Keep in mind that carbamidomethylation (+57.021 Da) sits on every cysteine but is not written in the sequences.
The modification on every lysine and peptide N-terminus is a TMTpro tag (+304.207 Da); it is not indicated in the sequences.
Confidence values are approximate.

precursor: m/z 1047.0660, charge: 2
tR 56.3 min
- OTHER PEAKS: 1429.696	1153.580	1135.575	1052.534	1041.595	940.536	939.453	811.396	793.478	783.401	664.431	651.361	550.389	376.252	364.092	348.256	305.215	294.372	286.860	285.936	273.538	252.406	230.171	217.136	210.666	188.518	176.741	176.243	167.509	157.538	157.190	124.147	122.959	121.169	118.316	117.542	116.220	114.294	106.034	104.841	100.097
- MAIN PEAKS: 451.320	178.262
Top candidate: ASSTCQLTFENVK, 99%
Modified residues: only the fixed ones
Chemical formula: C78[13C]14H151N19[15N]4O29S
Calculated monoisotopic mass: 2092.1120 Da
Precursor error: +2.6 ppm
Share of listed intensity explained: 47%
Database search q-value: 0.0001
Protein: Short/branched chain specific acyl-CoA dehydrogenase, mitochondrial (Acadsb, Q9DBL1)
Residues: 257-269
Protein's organism: Mus musculus
Measured neutral mass: 2092.117 Da
Order taken from the database: S2-T4
Peak identities: 451.320 is y(1), 939.453 is b(6), 550.389 is y(2), 305.215 is tag ion, 1041.595 is y(6), 376.252 is b(1), 811.396 is b(5), 1052.534 is b(7), 651.361 is b(4), 348.256 is a(1), 793.478 is y(4), 664.431 is y(3), 1153.580 is b(8), 940.536 is y(5), 1429.696 is b(10), 1135.575 is b(8)-H2O, 783.401 is a(5)

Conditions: This one is from Mus musculus. Conditions of this sample: material: heart. Proteins were cut into peptides with trypsin. Spectra from Orbitrap Fusion Lumos, fragmentation method HCD.